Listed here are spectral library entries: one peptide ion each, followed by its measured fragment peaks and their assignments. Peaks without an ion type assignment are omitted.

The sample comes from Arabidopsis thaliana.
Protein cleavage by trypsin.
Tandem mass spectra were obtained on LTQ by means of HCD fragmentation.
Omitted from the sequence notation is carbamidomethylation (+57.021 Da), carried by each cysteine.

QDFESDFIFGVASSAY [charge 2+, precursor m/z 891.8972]
(101.0711 7) [a_1]
(120.0809 100) [imm F]
(129.1020 17) [int. GV-CO]
(131.0816 13) [int. AS-CO]
(136.0756 33) [imm Y]
(157.0973 10) [int. GV]
(159.0766 33) [int. AS]
(171.1128 7) [int. VA]
(182.0808 70) [y_1]
(205.0959 15) [int. FG]
(216.0972 7) [a_2]
(228.0974 57) [int. ASS-H2O]
(228.1343 12) [int. GVA]
(244.0925 22) [b_2]
(246.1079 17) [int. ASS]
(253.1176 48) [y_2]
(261.1593 8) [int. FI]
(263.1026 7) [int. DF]
(277.1171 17) [int. FE]
(304.1649 17) [int. FGV]
(317.1451 21) [int. ASSA]
(322.1393 10) [y_3-H2O]
(340.1494 15) [y_3]
(350.1344 10) [int. SDF]
(374.1328 15) [b_3-NH3]
(375.2021 14) [int. FGVA]
(391.1591 20) [b_3]
(427.1804 12) [y_4]
(479.1753 9) [int. DFES]
(498.2173 12) [y_5]
(503.1766 15) [b_4-NH3]
(520.2017 11) [b_4]
(704.2458 10) [b_6-H2O]
(705.2406 10) [b_6-NH3]
(722.2540 9) [b_6]
(801.3742 7) [y_8]
(851.3161 10) [b_7-H2O]
(852.3092 8) [b_7-NH3]
(869.3289 19) [b_7]
(964.4009 11) [b_8-H2O]
(982.4138 27) [b_8]
(1168.4968 10) [b_10-H2O]
(1186.5011 27) [b_10]
Probability: 99%